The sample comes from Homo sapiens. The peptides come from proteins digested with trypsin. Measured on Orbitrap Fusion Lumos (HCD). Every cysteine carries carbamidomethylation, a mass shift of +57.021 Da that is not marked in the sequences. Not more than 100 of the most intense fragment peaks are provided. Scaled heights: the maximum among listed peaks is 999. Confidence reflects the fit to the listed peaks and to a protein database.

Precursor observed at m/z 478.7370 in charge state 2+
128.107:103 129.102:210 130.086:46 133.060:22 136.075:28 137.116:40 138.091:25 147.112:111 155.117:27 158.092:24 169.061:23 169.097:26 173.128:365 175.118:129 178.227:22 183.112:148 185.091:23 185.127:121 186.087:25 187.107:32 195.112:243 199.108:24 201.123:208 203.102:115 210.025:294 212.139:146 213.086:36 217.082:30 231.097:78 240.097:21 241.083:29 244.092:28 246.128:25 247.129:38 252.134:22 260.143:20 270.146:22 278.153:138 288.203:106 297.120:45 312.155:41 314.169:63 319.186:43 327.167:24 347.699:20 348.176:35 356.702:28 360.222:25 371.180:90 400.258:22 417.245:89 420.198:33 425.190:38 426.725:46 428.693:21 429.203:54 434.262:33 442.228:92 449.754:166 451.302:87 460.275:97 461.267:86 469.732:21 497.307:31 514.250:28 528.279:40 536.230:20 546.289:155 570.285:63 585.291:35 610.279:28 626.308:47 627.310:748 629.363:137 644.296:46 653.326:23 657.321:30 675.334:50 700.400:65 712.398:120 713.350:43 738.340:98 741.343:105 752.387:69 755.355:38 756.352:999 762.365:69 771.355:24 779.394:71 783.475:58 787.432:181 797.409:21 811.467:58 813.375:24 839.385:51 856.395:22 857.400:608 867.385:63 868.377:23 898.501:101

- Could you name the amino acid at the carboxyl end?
  R = arginine.

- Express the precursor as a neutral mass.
  Mass (neutral) 955.459 Da, computed as (m/z − 1.00728) × 2.

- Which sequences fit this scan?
  VTEGQQER(+10.01) [99%]

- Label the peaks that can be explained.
  158.092 GQ-CO internal; 173.128 a2; 183.112 b2-H2O; 185.127 y1; 186.087 GQ internal; 201.123 b2; 203.102 TE-CO internal; 213.086 TE-H2O internal; 231.097 TE internal; 312.155 b3-H2O; 314.169 y2; 420.198 y7-H2O++; 429.203 y7++; 442.228 y3; 469.732 precursor-H2O++; 570.285 y4; 610.279 y5-NH3; 627.310 y5; 738.340 y6-H2O; 756.352 y6; 839.385 y7-H2O; 857.400 y7

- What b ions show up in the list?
  b2.

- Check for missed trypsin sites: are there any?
  It has none.

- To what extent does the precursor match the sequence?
  Calculated m/z: 478.7372; error: -0.4 ppm.

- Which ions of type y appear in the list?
  y1, y2, y3, y4, y5, y6 and y7.